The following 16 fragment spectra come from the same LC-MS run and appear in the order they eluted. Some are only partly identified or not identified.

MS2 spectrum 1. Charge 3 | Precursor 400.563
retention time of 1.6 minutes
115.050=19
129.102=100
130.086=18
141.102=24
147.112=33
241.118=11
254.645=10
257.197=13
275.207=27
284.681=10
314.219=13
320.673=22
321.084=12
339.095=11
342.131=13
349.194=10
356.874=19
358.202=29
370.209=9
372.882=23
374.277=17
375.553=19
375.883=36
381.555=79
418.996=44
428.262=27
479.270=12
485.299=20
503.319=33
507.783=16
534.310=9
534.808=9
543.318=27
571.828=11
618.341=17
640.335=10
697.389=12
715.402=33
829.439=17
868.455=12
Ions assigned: 147.112 y1, 275.207 y2, 374.277 y3, 503.319 y4, 618.341 y5, 715.402 y6, 358.202 y6(2+), 829.439 y7, 479.270 y8(2+), 129.102 y1-18, 130.086 y1-17, 257.197 y2-18, 697.389 y6-18, 349.194 y6-18(2+), 342.131 internal-PDE
Suggested sequence: K[GG]KNPDEVKK
Posterior probability: 95%
Calculated mass: 1198.6670 Da
Cleavages seen: 8 of 8

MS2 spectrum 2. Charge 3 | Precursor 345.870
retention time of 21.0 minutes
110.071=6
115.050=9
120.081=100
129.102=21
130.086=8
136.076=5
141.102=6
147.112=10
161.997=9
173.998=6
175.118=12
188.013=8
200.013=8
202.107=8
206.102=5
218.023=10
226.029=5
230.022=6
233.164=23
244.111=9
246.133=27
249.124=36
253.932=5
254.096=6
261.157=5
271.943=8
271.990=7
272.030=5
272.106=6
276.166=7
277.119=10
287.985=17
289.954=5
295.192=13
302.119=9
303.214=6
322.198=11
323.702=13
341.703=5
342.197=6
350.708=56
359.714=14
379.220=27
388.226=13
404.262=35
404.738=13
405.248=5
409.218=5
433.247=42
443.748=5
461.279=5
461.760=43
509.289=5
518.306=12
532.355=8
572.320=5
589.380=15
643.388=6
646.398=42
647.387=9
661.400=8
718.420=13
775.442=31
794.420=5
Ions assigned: 147.112 y1, 303.214 y2, 404.262 y3, 646.398 y4, 323.702 y4(2+), 775.442 y5, 388.226 y5(2+), 461.760 y6(2+), 261.157 b2, 129.102 y1-18, 130.086 y1-17, 379.220 y5-18(2+), 233.164 a2, 120.081 Imm-F
Suggested sequence: LFEK[GG]TRK
Posterior probability: 99%
Calculated mass: 1034.5873 Da
Cleavages seen: 6 of 6
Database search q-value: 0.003

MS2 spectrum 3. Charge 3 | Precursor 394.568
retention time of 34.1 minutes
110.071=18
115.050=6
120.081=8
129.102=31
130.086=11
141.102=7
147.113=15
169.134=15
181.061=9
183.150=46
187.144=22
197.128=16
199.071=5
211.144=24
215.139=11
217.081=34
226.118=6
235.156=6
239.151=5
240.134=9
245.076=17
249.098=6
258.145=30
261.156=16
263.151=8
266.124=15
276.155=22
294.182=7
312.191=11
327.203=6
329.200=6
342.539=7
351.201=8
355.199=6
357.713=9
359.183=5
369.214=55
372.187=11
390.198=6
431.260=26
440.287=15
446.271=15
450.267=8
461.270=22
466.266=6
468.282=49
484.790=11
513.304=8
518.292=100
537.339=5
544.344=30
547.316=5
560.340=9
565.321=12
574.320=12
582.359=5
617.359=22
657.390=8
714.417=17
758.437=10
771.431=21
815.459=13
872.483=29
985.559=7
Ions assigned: 147.113 y1, 276.155 y2, 518.292 y3, 617.359 y4, 714.417 y5, 357.713 y5(2+), 771.431 y6, 872.483 y7, 985.559 y8, 197.128 b2, 468.282 b5, 129.102 y1-18, 130.086 y1-17, 258.145 y2-18, 450.267 b5-18, 547.316 b6-18, 169.134 a2, 440.287 a5, 294.182 internal-PLT-18, 312.191 internal-PLT, 355.199 internal-TGPV, 369.214 internal-PLTG, 466.266 internal-PLTGP
Suggested sequence: VPLTGPVK[GG]EK
Posterior probability: 99%
Calculated mass: 1180.6816 Da
Cleavages seen: 8 of 9
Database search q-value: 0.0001

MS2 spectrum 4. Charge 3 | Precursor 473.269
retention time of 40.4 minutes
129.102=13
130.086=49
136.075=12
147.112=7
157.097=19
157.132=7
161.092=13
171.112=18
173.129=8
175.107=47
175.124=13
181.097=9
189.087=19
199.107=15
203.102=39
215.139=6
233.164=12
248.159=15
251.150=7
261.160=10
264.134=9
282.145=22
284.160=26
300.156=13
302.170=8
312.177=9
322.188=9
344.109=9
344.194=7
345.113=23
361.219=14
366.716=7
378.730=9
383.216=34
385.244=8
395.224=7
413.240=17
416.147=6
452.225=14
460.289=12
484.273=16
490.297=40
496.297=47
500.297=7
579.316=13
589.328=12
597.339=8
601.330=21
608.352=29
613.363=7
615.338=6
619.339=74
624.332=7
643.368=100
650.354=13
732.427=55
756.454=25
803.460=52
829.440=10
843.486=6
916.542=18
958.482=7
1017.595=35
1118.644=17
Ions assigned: 147.112 y1, 248.159 y2, 490.297 y3, 619.339 y4, 732.427 y5, 366.716 y5(2+), 803.460 y6, 916.542 y7, 1017.595 y8, 1118.644 y9, 608.352 y10(2+), 203.102 b2, 300.156 b3, 615.338 b6, 129.102 y1-18, 130.086 y1-17, 601.330 y4-18, 500.297 y8-18(2+), 650.354 y11-17(2+), 282.145 b3-18, 175.107 a2, 171.112 internal-TP-28, 181.097 internal-TP-18, 199.107 internal-TP, 215.139 internal-TL, 344.194 internal-K[GG]T, 413.240 internal-PTTL, 484.273 internal-PTTLA
Suggested sequence: TTPTTLALEK[GG]TK
Posterior probability: 99%
Calculated mass: 1416.7824 Da
Cleavages seen: 10 of 11
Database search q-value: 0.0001

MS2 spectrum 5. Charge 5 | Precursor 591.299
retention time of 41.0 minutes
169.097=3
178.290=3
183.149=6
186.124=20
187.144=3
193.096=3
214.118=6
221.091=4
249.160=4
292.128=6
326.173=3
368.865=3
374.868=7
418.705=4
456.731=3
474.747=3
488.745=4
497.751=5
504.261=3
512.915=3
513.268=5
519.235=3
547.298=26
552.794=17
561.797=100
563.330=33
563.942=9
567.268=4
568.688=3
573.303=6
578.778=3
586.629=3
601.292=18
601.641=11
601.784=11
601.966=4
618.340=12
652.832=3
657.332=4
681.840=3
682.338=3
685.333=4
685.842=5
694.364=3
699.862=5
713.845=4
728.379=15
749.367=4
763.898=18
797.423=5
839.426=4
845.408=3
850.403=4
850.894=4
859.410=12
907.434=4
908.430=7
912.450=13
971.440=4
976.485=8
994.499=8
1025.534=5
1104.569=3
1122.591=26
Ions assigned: 797.423 y6, 912.450 y7, 456.731 y7(2+), 1025.534 y8, 513.268 y8(2+), 1122.591 y9, 561.797 y9(2+), 374.868 y9(3+), 618.340 y10(2+), 699.862 y11(2+), 728.379 y12(2+), 763.898 y13(2+), 214.118 b2, 418.705 b7(2+), 519.235 b9(2+), 713.845 b11(2+), 749.367 b12(2+), 859.410 b14(2+), 504.261 y8-18(2+), 1104.569 y9-18, 552.794 y9-18(2+), 850.403 b14-18(2+), 850.894 b14-17(2+), 907.434 b15-17(2+), 186.124 a2, 193.096 internal-GY-28, 221.091 internal-GY, 292.128 internal-AGY
Suggested sequence: NVNKEHNSNFK[GG]AGYIPIDEDRLHK
Posterior probability: 70%
Runners-up: NVNK[GG]EHNSNFKAGYIPIDEDRLHK (prob. 20%)
Positional isomers that this scan does not fully resolve.

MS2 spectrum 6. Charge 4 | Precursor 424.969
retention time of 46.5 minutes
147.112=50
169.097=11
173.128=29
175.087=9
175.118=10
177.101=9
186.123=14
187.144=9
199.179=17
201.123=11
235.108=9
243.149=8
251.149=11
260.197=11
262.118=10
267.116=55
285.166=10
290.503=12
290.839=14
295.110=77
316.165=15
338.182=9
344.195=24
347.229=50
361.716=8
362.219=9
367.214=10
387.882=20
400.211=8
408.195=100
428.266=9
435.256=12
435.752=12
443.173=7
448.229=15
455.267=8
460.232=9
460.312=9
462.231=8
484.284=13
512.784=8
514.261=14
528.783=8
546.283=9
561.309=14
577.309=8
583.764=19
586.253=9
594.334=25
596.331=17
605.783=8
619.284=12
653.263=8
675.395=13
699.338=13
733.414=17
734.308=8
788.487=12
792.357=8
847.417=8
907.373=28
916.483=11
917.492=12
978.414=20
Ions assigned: 147.112 y1, 260.197 y2, 347.229 y3, 460.312 y4, 653.263 b5, 583.764 b9(2+), 619.284 b10(2+)
Suggested sequence: MKDYDLREDAISIK
Posterior probability: 90%
Calculated mass: 1695.8502 Da
Cleavages seen: 6 of 13
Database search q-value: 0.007

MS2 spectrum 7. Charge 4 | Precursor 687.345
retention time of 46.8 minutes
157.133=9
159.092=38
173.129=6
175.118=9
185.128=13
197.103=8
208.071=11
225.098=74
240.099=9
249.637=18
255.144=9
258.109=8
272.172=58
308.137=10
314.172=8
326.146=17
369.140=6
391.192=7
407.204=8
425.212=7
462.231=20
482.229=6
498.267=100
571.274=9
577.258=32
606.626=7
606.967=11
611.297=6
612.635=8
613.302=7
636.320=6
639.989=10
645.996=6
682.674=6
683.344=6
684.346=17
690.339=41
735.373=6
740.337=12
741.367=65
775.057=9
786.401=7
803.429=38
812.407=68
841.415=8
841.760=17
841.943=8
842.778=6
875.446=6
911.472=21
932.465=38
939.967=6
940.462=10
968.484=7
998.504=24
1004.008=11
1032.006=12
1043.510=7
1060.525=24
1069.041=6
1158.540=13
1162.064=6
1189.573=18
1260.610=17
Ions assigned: 175.118 y1, 272.172 y2, 498.267 y4, 249.637 y4(2+), 684.346 y5, 741.367 y6, 812.407 y7, 911.472 y8, 998.504 y9, 1158.540 y10, 875.446 y15(2+), 939.967 y16(2+), 1004.008 y17(2+), 841.415 y21(3+), 225.098 b2, 326.146 b3, 425.212 b4, 611.297 b5, 740.337 b6, 612.635 b15(3+), 1032.006 b18(2+), 255.144 y2-17, 308.137 b3-18, 407.204 b4-18, 786.401 b13-17(2+), 197.103 a2, 159.092 Imm-W, 940.462 y16(2+) 13C
Suggested sequence: SHTVWEKENVKLHC[Carbamidomethyl]SVAGWPEPR
Posterior probability: 99%
Calculated mass: 2745.3446 Da
Cleavages seen: 16 of 22
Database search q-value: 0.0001

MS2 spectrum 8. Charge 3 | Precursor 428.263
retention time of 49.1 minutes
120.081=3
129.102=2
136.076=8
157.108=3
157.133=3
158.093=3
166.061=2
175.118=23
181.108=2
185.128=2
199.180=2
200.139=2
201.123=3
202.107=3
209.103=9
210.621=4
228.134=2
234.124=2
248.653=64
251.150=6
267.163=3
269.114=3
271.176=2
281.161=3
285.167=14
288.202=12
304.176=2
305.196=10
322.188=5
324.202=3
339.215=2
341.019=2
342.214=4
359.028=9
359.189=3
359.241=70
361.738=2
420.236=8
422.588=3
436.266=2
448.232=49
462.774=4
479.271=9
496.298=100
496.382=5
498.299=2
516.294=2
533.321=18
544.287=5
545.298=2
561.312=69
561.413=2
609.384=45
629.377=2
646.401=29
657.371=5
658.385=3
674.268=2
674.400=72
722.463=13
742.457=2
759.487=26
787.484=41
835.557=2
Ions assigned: 175.118 y1, 288.202 y2, 359.241 y3, 496.298 y4, 248.653 y4(2+), 609.384 y5, 305.196 y5(2+), 722.463 y6, 361.738 y6(2+), 835.557 y7, 285.167 b2, 448.232 b3, 561.312 b4, 281.161 b4(2+), 674.400 b5, 787.484 b6, 462.774 b7(2+), 498.299 b8(2+), 157.108 y1-18, 158.093 y1-17, 271.176 y2-17, 342.214 y3-17, 479.271 y4-17, 544.287 b4-17, 657.371 b5-17, 420.236 a3, 533.321 a4, 646.401 a5, 759.487 a6, 422.588 parent-17(3+), 157.133 internal-AL-28, 181.108 internal-HA-28, 185.128 internal-AL, 209.103 internal-HA, 251.150 internal-LH, 322.188 internal-LHA, 136.076 Imm-Y
Suggested sequence: RQYLLLHALR
Posterior probability: 99%
Calculated mass: 1281.7670 Da
Cleavages seen: 8 of 9
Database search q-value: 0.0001

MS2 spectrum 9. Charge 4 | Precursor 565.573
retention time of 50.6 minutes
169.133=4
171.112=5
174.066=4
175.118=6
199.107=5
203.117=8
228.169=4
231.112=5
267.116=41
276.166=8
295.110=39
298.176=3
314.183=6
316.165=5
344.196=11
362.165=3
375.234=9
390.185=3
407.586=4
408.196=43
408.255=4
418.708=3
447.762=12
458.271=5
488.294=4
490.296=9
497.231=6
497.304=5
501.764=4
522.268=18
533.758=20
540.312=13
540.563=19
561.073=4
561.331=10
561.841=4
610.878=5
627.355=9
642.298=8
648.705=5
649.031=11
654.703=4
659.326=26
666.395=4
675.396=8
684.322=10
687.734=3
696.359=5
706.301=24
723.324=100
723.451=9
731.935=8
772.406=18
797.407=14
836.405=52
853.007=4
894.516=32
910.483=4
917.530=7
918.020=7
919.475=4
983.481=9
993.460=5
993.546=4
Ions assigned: 490.296 y3, 627.355 y4, 314.183 y4(2+), 894.516 y7, 447.762 y7(2+), 497.304 y8(2+), 610.878 y10(2+), 407.586 y10(3+), 675.396 y11(2+), 731.935 y12(2+), 488.294 y12(3+), 853.007 y14(2+), 917.530 y15(2+), 654.703 y16(3+), 687.734 y17(3+), 540.312 y18(4+), 199.107 b2, 298.176 b3, 684.322 b6, 797.407 b7, 910.483 b8, 666.395 y11-18(2+), 171.112 a2, 561.073 parent-18(4+), 696.359 internal-PVQEEI, 540.563 y18(4+) 13C
Suggested sequence: TPVQEEIIEVKVPAVHTK[GG]K
Posterior probability: 80%
Runners-up: TPVQEEIIEVKVPAVHTKK[GG] (prob. 20%)
Positional isomers that this scan does not fully resolve.

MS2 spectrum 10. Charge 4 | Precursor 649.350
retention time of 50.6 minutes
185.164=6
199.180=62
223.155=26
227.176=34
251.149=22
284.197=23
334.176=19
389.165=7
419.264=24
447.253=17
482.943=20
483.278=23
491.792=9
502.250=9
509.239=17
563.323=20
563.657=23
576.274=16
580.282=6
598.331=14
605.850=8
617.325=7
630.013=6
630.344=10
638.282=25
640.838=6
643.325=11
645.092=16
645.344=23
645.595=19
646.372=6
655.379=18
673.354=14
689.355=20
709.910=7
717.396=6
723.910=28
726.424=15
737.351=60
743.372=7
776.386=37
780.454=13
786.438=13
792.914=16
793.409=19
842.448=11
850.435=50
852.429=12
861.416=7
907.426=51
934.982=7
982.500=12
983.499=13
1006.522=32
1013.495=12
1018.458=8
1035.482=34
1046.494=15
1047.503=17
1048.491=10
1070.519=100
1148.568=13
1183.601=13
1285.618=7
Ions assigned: 576.274 y5, 689.355 y6, 776.386 y7, 907.426 y8, 1035.482 y9, 1148.568 y10, 1285.618 y11, 643.325 y11(2+), 743.372 y13(2+), 792.914 y14(2+), 842.448 y15(2+), 934.982 y17(2+), 598.331 b6, 726.424 b7, 605.850 b12(2+), 655.379 b13(2+), 723.910 b14(2+), 482.943 b14(3+), 780.454 b15(2+), 563.323 b16(3+), 1018.458 y9-17, 509.239 y9-18(2+), 447.253 b9-18(2+), 646.372 b13-18(2+), 645.092 parent-17(4+), 483.278 b14(3+) 13C, 563.657 b16(3+) 13C, 645.344 parent-17(4+) 13C, 645.595 parent-17(4+) 13C2
Suggested sequence: GSSRPLKGQVVTVHLQMSLENGTR
Posterior probability: 99%
Calculated mass: 2593.3759 Da
Cleavages seen: 13 of 23
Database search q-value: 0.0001
Probable co-eluting peptide: ILGYIVEM[Oxidation]QSK/2 at m/z 648.85, with 227.176 b2, 284.197 b3, 638.282 y5, 737.351 y6, 850.435 y7, 1013.495 y8, 1070.519 y9, 1183.601 y10

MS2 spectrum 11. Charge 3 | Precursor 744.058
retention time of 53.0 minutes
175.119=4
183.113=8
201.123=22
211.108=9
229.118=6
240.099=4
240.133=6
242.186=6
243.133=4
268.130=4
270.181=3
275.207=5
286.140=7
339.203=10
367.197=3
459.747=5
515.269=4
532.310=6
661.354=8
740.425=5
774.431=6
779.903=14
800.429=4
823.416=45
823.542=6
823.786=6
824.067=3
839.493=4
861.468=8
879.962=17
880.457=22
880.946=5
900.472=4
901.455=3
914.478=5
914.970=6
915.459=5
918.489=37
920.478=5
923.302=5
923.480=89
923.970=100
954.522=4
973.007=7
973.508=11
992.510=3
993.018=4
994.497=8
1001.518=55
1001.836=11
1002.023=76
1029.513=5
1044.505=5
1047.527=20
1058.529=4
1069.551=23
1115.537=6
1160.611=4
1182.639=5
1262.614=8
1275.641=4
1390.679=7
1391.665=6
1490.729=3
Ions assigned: 175.119 y1, 800.429 y6, 1058.529 y8, 779.903 y13(2+), 823.416 y14(2+), 879.962 y15(2+), 923.480 y16(2+), 973.007 y17(2+), 1001.518 y18(2+), 229.118 b2, 286.140 b3, 914.478 y16-18(2+), 914.970 y16-17(2+), 992.510 y18-18(2+), 993.018 y18-17(2+), 211.108 b2-18, 268.130 b3-18, 367.197 b4-18, 201.123 a2, 880.457 y15(2+) 13C, 973.508 y17(2+) 13C, 1002.023 y18(2+) 13C
Suggested sequence: EVGVSISGSTVREEHFEVLR
Posterior probability: 90%
Calculated mass: 2229.1390 Da
Cleavages seen: 9 of 19
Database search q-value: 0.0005
Probable co-eluting peptide: IKLEQQVDDLEGSLEQEKK/3 at m/z 743.73, with 242.186 b2, 275.207 y2, 532.310 y4, 661.354 y5, 740.425 b6, 774.431 y6, 839.493 b7, 861.468 y7, 918.489 y8, 954.522 b8, 1047.527 y9, 1069.551 b9, 1160.611 y10, 1182.639 b10, 1275.641 y11

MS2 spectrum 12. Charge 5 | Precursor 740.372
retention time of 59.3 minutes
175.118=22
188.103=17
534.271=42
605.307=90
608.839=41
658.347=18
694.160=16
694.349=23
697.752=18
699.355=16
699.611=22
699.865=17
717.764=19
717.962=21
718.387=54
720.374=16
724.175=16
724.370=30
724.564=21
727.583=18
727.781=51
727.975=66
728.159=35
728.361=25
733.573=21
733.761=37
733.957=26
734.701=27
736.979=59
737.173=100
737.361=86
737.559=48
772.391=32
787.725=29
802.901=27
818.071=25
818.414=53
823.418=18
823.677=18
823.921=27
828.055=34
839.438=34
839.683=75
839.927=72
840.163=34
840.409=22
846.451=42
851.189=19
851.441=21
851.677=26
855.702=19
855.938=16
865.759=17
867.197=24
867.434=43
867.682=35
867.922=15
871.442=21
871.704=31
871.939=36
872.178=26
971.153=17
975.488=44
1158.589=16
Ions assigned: 175.118 y1, 534.271 y4, 605.307 y5, 718.387 y6, 846.451 y7, 975.488 y8, 608.839 y10(2+), 734.701 y19(3+), 772.391 y20(3+), 818.071 y21(3+), 828.055 b22(3+), 865.759 b23(3+), 188.103 a2
Suggested sequence: NTQGM[Oxidation]LKDTQLHLDDALRGQDDLKEQLAMVER
Posterior probability: 90%
Calculated mass: 3696.8200 Da
Cleavages seen: 11 of 31
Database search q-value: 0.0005

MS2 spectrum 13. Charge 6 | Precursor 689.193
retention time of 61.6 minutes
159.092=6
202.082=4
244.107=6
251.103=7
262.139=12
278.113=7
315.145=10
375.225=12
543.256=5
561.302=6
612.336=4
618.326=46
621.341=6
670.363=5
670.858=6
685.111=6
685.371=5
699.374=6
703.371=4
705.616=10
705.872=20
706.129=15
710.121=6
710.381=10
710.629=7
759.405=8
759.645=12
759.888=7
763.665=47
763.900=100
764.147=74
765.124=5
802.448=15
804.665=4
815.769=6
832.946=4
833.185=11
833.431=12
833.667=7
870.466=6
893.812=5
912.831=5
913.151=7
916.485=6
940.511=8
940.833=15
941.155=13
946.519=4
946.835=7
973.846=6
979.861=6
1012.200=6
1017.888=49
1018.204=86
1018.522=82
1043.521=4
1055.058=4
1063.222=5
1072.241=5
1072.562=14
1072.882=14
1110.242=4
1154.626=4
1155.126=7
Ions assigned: 262.139 y2, 375.225 y3, 561.302 y4, 618.326 y5, 802.448 y7, 916.485 y8, 202.082 b2, 621.341 b17(3+), 670.363 b18(3+), 699.374 b19(3+), 1154.626 b21(2+), 815.769 b22(3+), 893.812 b24(3+), 912.831 b25(3+), 946.519 b26(3+), 1110.242 b30(3+), 612.336 b11-17(2+), 159.092 Imm-W, 1155.126 b21(2+) 13C
Suggested sequence: SNNFQKPKPAKGKVEAHFSLVHYAGTVDYNIAGWLDK
Posterior probability: 90%
Calculated mass: 4129.1174 Da
Cleavages seen: 15 of 36
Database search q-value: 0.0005

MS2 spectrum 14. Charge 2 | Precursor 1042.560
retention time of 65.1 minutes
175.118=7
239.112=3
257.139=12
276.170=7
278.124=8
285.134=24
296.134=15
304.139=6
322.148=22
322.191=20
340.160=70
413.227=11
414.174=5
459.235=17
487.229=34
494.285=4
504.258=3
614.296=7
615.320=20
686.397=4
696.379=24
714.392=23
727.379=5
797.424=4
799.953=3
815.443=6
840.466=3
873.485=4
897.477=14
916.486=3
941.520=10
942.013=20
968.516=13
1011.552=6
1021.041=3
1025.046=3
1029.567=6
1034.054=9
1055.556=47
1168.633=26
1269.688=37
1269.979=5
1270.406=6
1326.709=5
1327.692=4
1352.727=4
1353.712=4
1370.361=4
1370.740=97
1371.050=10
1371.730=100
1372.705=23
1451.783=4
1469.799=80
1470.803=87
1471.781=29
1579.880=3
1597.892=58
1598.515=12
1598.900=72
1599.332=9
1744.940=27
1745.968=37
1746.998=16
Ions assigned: 175.118 y1, 322.191 y2, 614.296 y4, 727.379 y5, 840.466 y6, 897.477 y7, 968.516 y8, 1055.556 y9, 1168.633 y10, 1269.688 y11, 1370.740 y12, 1469.799 y13, 1597.892 y14, 1744.940 y15, 941.520 y16(2+), 340.160 b3, 487.229 b4, 615.320 b5, 714.392 b6, 815.443 b7, 916.486 b8, 1029.567 b9, 1470.803 b14, 1352.727 y12-18, 1353.712 y12-17, 1451.783 y13-18, 1579.880 y14-18, 322.148 b3-18, 696.379 b6-18, 797.424 b7-18, 1011.552 b9-18, 459.235 a4, 686.397 a6, 1034.054 parent-17(2+), 239.112 internal-TH, 257.139 internal-HF-28, 276.170 internal-FK, 285.134 internal-HF, 413.227 internal-HFK, 942.013 y16(2+) 13C, 1598.900 y14 13C
Suggested sequence: TTHFKVTTISAGLIYEFR
Posterior probability: 99%
Calculated mass: 2083.1102 Da
Cleavages seen: 15 of 17
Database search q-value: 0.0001

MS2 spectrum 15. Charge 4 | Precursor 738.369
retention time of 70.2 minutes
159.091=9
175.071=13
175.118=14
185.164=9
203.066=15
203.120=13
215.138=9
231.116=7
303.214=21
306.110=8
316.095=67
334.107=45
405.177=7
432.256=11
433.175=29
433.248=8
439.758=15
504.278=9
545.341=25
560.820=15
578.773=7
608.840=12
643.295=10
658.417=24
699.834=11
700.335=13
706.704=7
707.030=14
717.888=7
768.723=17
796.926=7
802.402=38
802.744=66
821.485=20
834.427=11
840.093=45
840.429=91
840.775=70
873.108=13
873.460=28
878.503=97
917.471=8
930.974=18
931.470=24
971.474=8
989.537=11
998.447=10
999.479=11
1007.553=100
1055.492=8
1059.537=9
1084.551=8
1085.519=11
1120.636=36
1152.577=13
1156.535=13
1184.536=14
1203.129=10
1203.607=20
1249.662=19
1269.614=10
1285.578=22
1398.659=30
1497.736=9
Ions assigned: 175.118 y1, 303.214 y2, 432.256 y3, 545.341 y4, 658.417 y5, 821.485 y6, 878.503 y7, 439.758 y7(2+), 1007.553 y8, 504.278 y8(2+), 1120.636 y9, 560.820 y9(2+), 1249.662 y10, 717.888 y13(2+), 930.974 y17(2+), 1059.537 y19(2+), 706.704 y19(3+), 1152.577 y20(2+), 768.723 y20(3+), 1203.129 y21(2+), 802.402 y21(3+), 840.093 y22(3+), 203.066 b2, 334.107 b3, 433.175 b4, 989.537 y8-18, 316.095 b3-18, 1269.614 b11-17, 175.071 a2, 306.110 a3, 405.177 a4, 203.120 internal-MV-28, 215.138 internal-LT, 231.116 internal-MV, 159.091 Imm-W, 802.744 y21(3+) 13C, 840.429 y22(3+) 13C, 931.470 y17(2+) 13C
Suggested sequence: DSMVLTWTRPVDDGGAEIEGYILEKR
Posterior probability: 99%
Calculated mass: 2949.4542 Da
Cleavages seen: 18 of 25
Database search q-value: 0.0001

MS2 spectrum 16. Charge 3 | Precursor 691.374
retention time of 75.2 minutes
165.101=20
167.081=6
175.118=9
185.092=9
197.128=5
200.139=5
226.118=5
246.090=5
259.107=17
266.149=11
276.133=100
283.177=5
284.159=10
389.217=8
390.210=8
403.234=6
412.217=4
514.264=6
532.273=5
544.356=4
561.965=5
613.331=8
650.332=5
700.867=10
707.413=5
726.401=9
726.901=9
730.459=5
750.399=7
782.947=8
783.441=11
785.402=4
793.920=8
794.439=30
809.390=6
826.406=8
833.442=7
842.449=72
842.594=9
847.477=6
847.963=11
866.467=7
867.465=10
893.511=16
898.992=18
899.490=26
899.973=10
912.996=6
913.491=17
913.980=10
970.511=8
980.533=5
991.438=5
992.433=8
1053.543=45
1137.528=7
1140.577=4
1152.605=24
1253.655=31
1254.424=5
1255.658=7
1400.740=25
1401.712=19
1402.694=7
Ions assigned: 175.118 y1, 544.356 y4, 707.413 y5, 794.439 y6, 893.511 y7, 1053.543 y8, 1152.605 y9, 1253.655 y10, 1400.740 y11, 700.867 y11(2+), 750.399 y12(2+), 793.920 y13(2+), 842.449 y14(2+), 561.965 y14(3+), 898.992 y15(2+), 276.133 b2, 389.217 b3, 785.402 y13-17(2+), 833.442 y14-18(2+), 259.107 b2-17, 167.081 internal-PS-18, 185.092 internal-PS, 266.149 internal-PSV-18, 284.159 internal-PSV, 532.273 internal-PSVFT, 899.490 y15(2+) 13C
Suggested sequence: FQIPSVFTVC[Carbamidomethyl]VSYLQKR
Posterior probability: 99%
Calculated mass: 2071.0925 Da
Cleavages seen: 13 of 16
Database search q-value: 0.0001

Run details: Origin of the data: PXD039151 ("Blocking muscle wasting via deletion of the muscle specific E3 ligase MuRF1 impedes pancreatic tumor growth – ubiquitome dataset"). Species sampled: Mus musculus. Experimental condition: material: tibialis anterior muscle (pooled); extract: diGly (K-ε-GG) ubiquitin remnant peptide enrichment. Enzymatic digestion was performed using trypsin. Setup: Orbitrap Fusion Lumos, HCD.